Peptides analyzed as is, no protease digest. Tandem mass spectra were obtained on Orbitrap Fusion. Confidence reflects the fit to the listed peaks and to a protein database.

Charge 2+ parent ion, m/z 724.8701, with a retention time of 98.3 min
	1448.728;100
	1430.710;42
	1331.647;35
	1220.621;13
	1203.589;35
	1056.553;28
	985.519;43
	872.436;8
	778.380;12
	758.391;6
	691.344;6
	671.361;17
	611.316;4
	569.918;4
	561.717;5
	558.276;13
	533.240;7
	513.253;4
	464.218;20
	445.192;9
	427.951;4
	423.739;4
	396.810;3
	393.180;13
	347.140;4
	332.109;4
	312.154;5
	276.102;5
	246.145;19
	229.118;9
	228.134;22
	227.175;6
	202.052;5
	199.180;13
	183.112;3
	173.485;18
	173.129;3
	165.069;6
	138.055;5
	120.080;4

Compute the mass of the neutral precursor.
The expression (m/z − 1.00728) × 2 evaluates to 1447.726 Da.

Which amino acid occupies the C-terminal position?
Valine (V).

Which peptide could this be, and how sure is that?
  LLSDELSNIAM[+15.9949]QV | 99%

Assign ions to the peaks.
246.145 = y2+, 393.180 = y3+, 464.218 = y4+, 691.344 = y6+, 778.380 = y7+, 227.175 = b2+, 558.276 = b5+, 671.361 = b6+, 758.391 = b7+, 872.436 = b8+, 985.519 = b9+, 1056.553 = b10+, 1203.589 = b11+, 1331.647 = b12+, 228.134 = y2-H2O+, 229.118 = y2-NH3+, 199.180 = a2+, 1448.728 = precursor+, 276.102 = int M[+15.9949]Q, 332.109 = int SDE, 347.140 = int AM[+15.9949]Q, 445.192 = int LSDE

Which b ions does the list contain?
b2, b5, b6, b7, b8, b9, b10, b11 and b12.

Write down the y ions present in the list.
y2, y3, y4, y6 and y7.

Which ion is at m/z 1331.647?
It is b12+ at m/z 1331.647: the first 12 residues (LLSDELSNIAMQ), charge 1+.

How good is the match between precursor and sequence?
The mass error is +1.9 ppm, as the calculated m/z is 724.8687.